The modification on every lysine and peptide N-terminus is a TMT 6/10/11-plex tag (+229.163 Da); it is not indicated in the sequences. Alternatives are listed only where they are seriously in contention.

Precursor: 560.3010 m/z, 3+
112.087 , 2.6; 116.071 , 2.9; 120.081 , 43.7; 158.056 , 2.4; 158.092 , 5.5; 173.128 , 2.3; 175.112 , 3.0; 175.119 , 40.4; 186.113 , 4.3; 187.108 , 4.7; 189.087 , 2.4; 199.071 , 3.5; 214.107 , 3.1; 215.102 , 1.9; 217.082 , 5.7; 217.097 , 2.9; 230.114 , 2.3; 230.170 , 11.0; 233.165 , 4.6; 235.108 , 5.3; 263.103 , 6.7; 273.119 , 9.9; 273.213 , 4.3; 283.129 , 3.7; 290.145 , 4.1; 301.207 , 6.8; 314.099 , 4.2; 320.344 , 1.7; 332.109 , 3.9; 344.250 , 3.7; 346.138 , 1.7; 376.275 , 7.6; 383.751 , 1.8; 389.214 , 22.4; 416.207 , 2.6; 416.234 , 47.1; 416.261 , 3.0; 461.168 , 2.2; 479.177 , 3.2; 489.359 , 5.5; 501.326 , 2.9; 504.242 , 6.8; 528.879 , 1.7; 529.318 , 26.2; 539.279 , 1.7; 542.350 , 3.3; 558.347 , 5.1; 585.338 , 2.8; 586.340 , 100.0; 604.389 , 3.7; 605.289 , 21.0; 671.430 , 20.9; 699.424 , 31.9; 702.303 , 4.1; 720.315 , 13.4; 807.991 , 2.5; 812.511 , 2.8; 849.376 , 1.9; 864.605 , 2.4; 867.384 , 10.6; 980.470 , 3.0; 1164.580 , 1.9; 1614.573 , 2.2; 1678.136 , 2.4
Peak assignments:
- 112.087: Imm-R-NH3
- 120.081: Imm-F
- 158.092: y1-NH3
- 175.119: y1
- 187.108: int(DV-CO)
- 189.087: int(DT-CO)
- 199.071: int(DT-H2O)
- 215.102: int(DV)
- 217.082: int(DT)
- 230.170: tag ion
- 235.108: int(FD-CO)
- 263.103: int(FD)
- 273.119: y2-NH3
- 273.213: a1
- 290.145: y2
- 301.207: b1
- 314.099: int(DTD-H2O)
- 332.109: int(DTD)
- 389.214: y3
- 416.234: b2
- 479.177: int(FDTD)
- 501.326: a3
- 504.242: y4
- 529.318: b3
- 558.347: a4
- 586.340: b4
- 605.289: y5
- 671.430: a5
- 699.424: b5
- 702.303: y6-H2O
- 720.315: y6
- 812.511: b6
- 849.376: y7-H2O
- 867.384: y7
- 980.470: y8
Top candidate: ADLGIIFDTDVDR
ID confidence: firm
Elemental formula: C71[13C]4H120N17[15N]O25; Theoretical neutral mass: 1677.8777 Da; Error: +2.1 ppm; Bonds covered: 12 of 12; Protein's organism: Pisum sativum; Precursor neutral mass: 1677.881 Da; Stretches of unproven order: none

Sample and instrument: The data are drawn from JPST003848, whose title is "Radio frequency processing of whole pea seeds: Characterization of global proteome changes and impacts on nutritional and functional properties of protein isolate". The sample analysed here came from Lathyrus oleraceus subsp. oleraceus. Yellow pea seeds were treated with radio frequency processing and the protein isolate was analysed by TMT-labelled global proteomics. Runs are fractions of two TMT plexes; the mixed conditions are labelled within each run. Experimental condition: material: seed protein isolate. The proteins were cleaved with trypsin. The fragmentation method was HCD, and the measurements were made on Q Exactive.